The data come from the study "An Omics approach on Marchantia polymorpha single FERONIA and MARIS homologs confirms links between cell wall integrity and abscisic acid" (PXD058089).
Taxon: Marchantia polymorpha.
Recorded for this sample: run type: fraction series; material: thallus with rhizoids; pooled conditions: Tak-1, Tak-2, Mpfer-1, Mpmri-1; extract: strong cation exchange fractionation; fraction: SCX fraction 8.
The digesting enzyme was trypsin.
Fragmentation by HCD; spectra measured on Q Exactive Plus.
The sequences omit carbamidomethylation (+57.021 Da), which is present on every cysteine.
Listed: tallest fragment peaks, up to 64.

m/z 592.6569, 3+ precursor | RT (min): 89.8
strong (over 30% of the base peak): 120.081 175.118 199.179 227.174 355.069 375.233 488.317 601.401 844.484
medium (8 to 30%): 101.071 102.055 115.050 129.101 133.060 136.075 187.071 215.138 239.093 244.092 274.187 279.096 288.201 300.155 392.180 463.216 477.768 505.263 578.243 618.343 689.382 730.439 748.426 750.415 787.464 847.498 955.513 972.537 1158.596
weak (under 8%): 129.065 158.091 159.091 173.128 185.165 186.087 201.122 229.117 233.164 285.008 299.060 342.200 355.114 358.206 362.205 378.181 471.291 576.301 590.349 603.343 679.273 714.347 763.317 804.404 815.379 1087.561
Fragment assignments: immonium Q (101.071); immonium E (102.055); GG internal (115.050); immonium Y (136.075); y1-NH3 (158.091); LS-CO internal (173.128); y1 (175.118); QG internal (186.087); AD internal (187.071); a2 (199.179); LS internal (201.122); b2 (227.174); DL internal (229.117); DQ internal (244.092); YD internal (279.096); y2 (288.201); DLA internal (300.155); y3-NH3 (358.206); y3 (375.233); IYD internal (392.180); YDLA internal (463.216); y4-NH3 (471.291); y9-H2O^2 (477.768); y4 (488.317); b4 (505.263); a5 (590.349); y5 (601.401); b5 (618.343); b6 (689.382); y6 (730.439); y7 (787.464); b7 (804.404); y8 (844.484); y9-NH3 (955.513); y9 (972.537); y10 (1087.561); y11 (1158.596)
Interpretation: LIYDLADQGGEILSLR
Estimated probability: 99%
Monoisotopic mass: 1774.9465 Da; Error: +1.3 ppm; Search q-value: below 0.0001; Taxon: Marchantia polymorpha; Precursor neutral mass: 1774.949 Da; Order not shown by the fragments: Y3-D4